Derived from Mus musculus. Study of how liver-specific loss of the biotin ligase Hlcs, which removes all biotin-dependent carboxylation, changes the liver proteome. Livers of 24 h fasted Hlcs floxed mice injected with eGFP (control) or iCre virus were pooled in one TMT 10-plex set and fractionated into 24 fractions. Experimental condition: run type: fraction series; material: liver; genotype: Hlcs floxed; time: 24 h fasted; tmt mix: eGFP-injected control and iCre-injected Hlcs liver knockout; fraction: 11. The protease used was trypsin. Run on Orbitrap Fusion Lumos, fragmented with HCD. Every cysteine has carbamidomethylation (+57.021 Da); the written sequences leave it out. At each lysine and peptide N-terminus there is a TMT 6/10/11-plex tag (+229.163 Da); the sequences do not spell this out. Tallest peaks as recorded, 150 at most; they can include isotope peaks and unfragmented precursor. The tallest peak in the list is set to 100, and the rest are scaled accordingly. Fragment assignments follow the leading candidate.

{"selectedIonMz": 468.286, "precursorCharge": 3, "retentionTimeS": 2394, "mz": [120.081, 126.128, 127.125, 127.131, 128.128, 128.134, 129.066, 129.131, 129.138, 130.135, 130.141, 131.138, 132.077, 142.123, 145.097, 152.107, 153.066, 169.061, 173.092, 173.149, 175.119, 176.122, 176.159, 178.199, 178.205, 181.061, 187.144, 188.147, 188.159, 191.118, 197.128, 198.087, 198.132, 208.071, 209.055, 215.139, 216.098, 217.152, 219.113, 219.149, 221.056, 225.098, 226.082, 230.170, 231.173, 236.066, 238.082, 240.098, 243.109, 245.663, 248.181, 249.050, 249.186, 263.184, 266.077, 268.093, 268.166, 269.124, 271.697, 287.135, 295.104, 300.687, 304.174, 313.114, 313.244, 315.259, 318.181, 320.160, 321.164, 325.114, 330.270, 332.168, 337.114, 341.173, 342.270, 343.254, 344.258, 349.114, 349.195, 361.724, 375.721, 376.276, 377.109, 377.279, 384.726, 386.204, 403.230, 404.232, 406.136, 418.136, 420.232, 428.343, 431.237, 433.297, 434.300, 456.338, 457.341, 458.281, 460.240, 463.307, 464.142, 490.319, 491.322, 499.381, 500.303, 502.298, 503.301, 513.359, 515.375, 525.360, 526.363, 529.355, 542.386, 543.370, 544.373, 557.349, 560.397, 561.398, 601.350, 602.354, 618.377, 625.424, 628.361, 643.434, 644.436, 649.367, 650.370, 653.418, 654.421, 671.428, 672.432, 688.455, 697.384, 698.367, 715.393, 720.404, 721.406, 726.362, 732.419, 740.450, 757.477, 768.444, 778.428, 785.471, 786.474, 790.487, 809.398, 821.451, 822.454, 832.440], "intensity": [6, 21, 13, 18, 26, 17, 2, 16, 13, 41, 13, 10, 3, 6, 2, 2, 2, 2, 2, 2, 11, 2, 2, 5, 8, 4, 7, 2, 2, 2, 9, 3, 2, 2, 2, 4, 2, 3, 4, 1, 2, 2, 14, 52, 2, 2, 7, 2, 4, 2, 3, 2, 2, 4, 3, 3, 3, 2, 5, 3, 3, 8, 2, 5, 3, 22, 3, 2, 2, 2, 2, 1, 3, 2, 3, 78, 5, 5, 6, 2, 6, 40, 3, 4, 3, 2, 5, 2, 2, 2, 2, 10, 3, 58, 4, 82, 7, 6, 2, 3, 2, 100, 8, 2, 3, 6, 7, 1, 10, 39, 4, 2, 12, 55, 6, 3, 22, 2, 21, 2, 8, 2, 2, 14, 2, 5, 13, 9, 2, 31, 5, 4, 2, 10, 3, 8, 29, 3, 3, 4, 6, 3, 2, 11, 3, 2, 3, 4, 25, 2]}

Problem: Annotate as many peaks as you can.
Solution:
376.276: y1 +K
433.297: y2 +G
217.152: y2^2
490.319: y3 +G
245.663: y3^2
618.377: y4 +Q
732.419: y5 +N
343.254: b1 +L
456.338: b2 +L
543.370: b3 +S
671.428: b4 +Q
785.471: b5 +N
601.350: y4-NH3
715.393: y5-NH3
525.360: b3-H2O
653.418: b4-H2O
768.444: b5-NH3
315.259: a1
428.343: a2
515.375: a3
643.434: a4
757.477: a5
198.087: SQ-H2O internal
216.098: SQ internal
243.109: QN internal
230.170: tag ion
126.128: reporter ion
127.125: reporter ion
127.131: reporter ion
128.128: reporter ion
128.134: reporter ion
129.131: reporter ion
129.138: reporter ion
130.135: reporter ion
130.141: reporter ion
131.138: reporter ion
231.173: tag ion+i
344.258: b1+i
377.279: y1+i
434.300: y2+i
457.341: b2+i
491.322: y3+i
526.363: b3-H2O+i
544.373: b3+i
602.354: y4-NH3+i
644.436: a4+i
654.421: b4-H2O+i
672.432: b4+i
786.474: b5+i

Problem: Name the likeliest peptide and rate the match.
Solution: LLSQNQGGK (0.99)

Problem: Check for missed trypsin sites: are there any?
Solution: Count: 0.

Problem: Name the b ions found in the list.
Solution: b1, b2, b3, b4 and b5.

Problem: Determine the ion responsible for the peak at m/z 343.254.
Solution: The peak at m/z 343.254 belongs to b1, i.e. the first residue (L), charge 1+.